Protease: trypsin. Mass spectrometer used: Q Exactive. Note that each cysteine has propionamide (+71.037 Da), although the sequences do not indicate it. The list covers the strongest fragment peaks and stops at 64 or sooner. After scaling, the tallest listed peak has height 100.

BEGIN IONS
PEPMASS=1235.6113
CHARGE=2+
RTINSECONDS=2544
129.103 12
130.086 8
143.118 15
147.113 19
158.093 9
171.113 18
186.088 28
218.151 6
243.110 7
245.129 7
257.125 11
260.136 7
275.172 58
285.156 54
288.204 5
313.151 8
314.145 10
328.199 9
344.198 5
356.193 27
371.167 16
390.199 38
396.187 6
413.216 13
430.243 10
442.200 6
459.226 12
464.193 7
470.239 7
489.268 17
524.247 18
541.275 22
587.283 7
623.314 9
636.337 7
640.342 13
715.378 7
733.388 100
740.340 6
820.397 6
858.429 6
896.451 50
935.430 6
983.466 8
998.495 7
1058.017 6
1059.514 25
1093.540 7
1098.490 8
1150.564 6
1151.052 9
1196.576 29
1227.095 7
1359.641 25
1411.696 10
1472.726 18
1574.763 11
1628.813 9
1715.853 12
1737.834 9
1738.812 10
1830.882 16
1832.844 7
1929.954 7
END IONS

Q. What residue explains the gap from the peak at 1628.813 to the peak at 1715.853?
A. The residue mass of serine (S) is 87.032, which matches the gap of 87.040.

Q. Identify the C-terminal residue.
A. Lysine, K.

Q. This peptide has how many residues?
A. The peptide has 23 residues.

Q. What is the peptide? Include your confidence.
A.
1. AVNAGQVDSGVIYHYYPFVDGAK	near certain

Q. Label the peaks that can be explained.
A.
129.10,y1-18
130.09,y1-17
143.12,a2
147.11,y1
158.09,int. NA-28
171.11,b2
186.09,int. NA
218.15,y2
243.11,int. NAG
245.13,int. PF
257.13,int. AGQ
275.17,y3
285.16,b3
328.20,a4
344.20,int. PFV
356.19,b4
371.17,int. NAGQ
390.20,y4
396.19,b5-17
413.22,b5
459.23,int. PFVD
464.19,int. YHY
489.27,y5
524.25,b6-17
541.28,b6
587.28,int. PFVDGA
623.31,b7-17
636.34,y6
640.34,b7
715.38,y7-18
733.39,y7
858.43,y15(2+)
896.45,y8
998.50,b11
1058.02,y19(2+)
1059.51,y9
1093.54,y20(2+)
1150.56,y21(2+)
1196.58,y10
1227.10,p-17(2+)
1359.64,y11
1411.70,b14
1472.73,y12
1574.76,b15
1628.81,y14
1715.85,y15
1737.83,b16
1830.88,y16
1929.95,y17

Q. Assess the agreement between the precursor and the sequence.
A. From the calculated m/z, 1235.6055, an error of +4.7 ppm follows.

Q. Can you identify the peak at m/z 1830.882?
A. The ion y16 gives the peak at m/z 1830.882; it corresponds to the last 16 residues (DSGVIYHYYPFVDGAK), charge 1+.